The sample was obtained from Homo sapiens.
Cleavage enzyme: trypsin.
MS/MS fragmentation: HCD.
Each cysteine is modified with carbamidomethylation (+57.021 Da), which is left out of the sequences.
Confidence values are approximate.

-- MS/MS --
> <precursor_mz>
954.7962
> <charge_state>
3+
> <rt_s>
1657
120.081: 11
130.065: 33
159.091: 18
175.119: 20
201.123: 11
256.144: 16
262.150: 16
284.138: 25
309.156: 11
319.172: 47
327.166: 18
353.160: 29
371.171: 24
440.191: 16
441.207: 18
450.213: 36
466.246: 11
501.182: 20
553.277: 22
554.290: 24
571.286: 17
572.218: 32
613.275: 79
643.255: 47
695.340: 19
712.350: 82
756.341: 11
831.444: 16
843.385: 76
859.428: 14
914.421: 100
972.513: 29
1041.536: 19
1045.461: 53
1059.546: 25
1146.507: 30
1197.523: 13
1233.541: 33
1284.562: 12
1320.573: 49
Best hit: ASPTQNLFLSPWSISSTMAMVYMGSR, 0.99
Mods: none | Chemical formula: C126H196N32O38S3 | Calculated mass: 2861.3550 Da | Precursor mass error: +4.1 ppm | Matched intensity: 73% | Bonds covered: 14 of 25 | Species: Homo sapiens
Assigned peaks: y1+ +R at 175.119 | y2+ +S at 262.150 | y3+ +G at 319.172 | y4+ +M at 450.213 | y5+ +Y at 613.275 | y7+ +MV at 843.385 | y8+ +A at 914.421 | y9+ +M at 1045.461 | y10+ +T at 1146.507 | y11+ +S at 1233.541 | y12+ +S at 1320.573 | b8+ at 859.428 | b9+ +L at 972.513 | b10+ +S at 1059.546 | b7-NH3+ at 695.340 | b10-H2O+ at 1041.536 | internal LS at 201.123 | internal PW-CO at 256.144 | internal PW at 284.138 | internal PTQ-H2O at 309.156 | internal PTQ at 327.166 | internal SPW-H2O at 353.160 | internal SPW at 371.171 | internal PTQN at 441.207 | internal PTQNL at 554.290 | internal PWSIS at 571.286 | imm(F) at 120.081 | imm(W) at 159.091